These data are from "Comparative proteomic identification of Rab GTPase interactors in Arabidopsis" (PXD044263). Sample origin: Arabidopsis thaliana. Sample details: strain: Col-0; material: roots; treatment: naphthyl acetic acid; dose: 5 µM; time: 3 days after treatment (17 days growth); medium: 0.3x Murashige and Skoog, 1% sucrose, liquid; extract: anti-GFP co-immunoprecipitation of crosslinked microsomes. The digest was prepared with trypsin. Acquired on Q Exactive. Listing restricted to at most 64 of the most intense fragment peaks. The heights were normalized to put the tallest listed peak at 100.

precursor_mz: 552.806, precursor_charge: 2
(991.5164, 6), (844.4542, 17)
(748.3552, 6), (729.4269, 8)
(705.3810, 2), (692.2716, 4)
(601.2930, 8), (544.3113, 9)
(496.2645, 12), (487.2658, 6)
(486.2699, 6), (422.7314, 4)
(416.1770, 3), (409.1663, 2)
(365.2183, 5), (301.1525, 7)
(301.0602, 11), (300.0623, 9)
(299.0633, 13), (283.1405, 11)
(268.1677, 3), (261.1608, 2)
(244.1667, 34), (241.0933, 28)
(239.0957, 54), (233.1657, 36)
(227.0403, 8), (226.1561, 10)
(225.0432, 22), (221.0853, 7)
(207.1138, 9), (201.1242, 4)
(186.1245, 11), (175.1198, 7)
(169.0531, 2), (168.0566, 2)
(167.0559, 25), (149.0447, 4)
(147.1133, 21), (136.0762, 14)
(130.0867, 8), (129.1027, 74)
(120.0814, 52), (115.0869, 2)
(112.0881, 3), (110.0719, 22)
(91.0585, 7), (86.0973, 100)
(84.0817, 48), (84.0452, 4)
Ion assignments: y1 +K 147.1133, y2 +P 244.1667, y5 +DGK 544.3113, y7 +GK 729.4269, y7(2+) 365.2183, y8 +D 844.4542, y8(2+) 422.7314, y9 +F 991.5164, y9(2+) 496.2645, b2 +IF 261.1608, y1-H2O 129.1027, y1-NH3 130.0867, y2-H2O 226.1561, y9-H2O(2+) 487.2658, a2 233.1657, internal GK 186.1245, internal DGK 301.1525, internal DGKD 416.1770, immonium K-NH3 84.0817, immonium L/I 86.0973, immonium F 120.0814
Ranked matches:
1) IFDGKDGKPK (0.99)
Mods: none
Theoretical neutral mass: 1103.5975 Da
Share of listed intensity explained: 61%
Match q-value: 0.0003
Measured neutral mass: 1103.597 Da